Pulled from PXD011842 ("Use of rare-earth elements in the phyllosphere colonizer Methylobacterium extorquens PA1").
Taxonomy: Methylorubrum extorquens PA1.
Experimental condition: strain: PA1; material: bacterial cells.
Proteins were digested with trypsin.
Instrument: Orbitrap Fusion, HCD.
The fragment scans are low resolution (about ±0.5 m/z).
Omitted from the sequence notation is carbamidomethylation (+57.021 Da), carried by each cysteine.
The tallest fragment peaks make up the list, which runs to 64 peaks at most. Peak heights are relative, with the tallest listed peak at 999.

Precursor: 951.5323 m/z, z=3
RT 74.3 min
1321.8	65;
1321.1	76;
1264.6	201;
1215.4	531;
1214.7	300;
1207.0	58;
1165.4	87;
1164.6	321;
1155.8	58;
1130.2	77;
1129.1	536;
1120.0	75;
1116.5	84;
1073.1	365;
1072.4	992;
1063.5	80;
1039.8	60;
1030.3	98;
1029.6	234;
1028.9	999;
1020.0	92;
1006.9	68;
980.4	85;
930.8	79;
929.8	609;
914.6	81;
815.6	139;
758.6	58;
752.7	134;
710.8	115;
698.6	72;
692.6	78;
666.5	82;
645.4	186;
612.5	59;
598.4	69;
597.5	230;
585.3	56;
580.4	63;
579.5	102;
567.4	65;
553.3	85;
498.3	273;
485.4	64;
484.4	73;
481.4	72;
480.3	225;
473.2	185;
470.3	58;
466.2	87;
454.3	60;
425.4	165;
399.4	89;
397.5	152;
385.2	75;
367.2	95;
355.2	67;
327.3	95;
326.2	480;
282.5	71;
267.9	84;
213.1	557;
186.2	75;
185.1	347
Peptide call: LVLVTAISPTPAGEGKTTTTVGLGDALNR
P(correct): 99%
Also possible: none
Modified residues: none; Calculated mass: 2851.5655 Da; Error: +3.4 ppm; Cleavages seen: 16 of 28; Stretches of unproven order: L1-V2, P11-E14, G15-T18, G24-D25, A26-R29
Ions assigned:
1321.8	65 (none);
1321.1	76 (y27++);
1264.6	201 (y26++);
1215.4	531 (none);
1214.7	300 (y25++);
1207.0	58 (none);
1165.4	87 (none);
1164.6	321 (y24++);
1155.8	58 (none);
1130.2	77 (none);
1129.1	536 (none);
1120.0	75 (none);
1116.5	84 (y11+);
1073.1	365 (none);
1072.4	992 (y22++);
1063.5	80 (none);
1039.8	60 (none);
1030.3	98 (none);
1029.6	234 (none);
1028.9	999 (y21++);
1020.0	92 (none);
1006.9	68 (none);
980.4	85 (y20++);
930.8	79 (none);
929.8	609 (y19++);
914.6	81 (y9+);
815.6	139 (y8+);
758.6	58 (y7+);
752.7	134 (y15++);
710.8	115 (none);
698.6	72 (none);
692.6	78 (b7-H2O+);
666.5	82 (b14-H2O++);
645.4	186 (y6+);
612.5	59 (none);
598.4	69 (b6+ isotope);
597.5	230 (b6+);
585.3	56 (none);
580.4	63 (none);
579.5	102 (b6-H2O+);
567.4	65 (none);
553.3	85 (none);
498.3	273 (a5+ or b10++);
485.4	64 (none);
484.4	73 (none);
481.4	72 (none);
480.3	225 (none);
473.2	185 (y4+);
470.3	58 (none);
466.2	87 (none);
454.3	60 (none);
425.4	165 (b4+);
399.4	89 (b8++ or y8-H2O++);
397.5	152 (none);
385.2	75 (y3-NH3+);
367.2	95 (none);
355.2	67 (none);
327.3	95 (none);
326.2	480 (b3+);
282.5	71 (none);
267.9	84 (none);
213.1	557 (b2+);
186.2	75 (none);
185.1	347 (a2+)